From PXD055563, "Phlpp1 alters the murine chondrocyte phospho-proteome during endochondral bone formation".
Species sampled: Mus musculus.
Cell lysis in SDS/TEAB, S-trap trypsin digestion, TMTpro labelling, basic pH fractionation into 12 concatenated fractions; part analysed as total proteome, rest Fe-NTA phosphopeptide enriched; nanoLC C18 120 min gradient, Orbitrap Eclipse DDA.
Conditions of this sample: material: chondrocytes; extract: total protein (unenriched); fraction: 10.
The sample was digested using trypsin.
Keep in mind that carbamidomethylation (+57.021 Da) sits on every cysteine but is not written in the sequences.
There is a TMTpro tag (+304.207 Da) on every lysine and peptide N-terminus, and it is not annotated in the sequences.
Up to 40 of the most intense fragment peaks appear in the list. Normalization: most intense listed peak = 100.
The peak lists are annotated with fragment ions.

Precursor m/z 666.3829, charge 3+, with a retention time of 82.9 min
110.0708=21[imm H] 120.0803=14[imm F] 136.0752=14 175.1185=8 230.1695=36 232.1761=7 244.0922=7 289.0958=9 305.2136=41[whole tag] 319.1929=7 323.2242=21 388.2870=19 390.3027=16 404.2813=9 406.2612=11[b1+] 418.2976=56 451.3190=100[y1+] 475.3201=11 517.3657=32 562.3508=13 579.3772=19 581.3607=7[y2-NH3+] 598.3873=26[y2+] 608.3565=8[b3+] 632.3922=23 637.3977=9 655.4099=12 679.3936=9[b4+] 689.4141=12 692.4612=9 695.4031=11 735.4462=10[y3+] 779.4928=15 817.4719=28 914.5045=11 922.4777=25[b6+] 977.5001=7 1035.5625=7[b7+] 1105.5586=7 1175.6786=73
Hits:
- TTTAQDLVQHFK: firm
Modifications: only the fixed ones | Molecular formula: C77[13C]14H147N19[15N]4O26 | Calculated monoisotopic mass: 1996.1239 Da | Explained intensity: 36% | Cleavages seen: 8 of 11 | Protein match: Serine/threonine-protein kinase SMG1 (Smg1, Q8BKX6) | Protein positions: 1454-1465 | Organism: Mus musculus | Observed mass: 1996.127 Da | Residues whose order the peaks leave open: Q5-D6, V8-Q9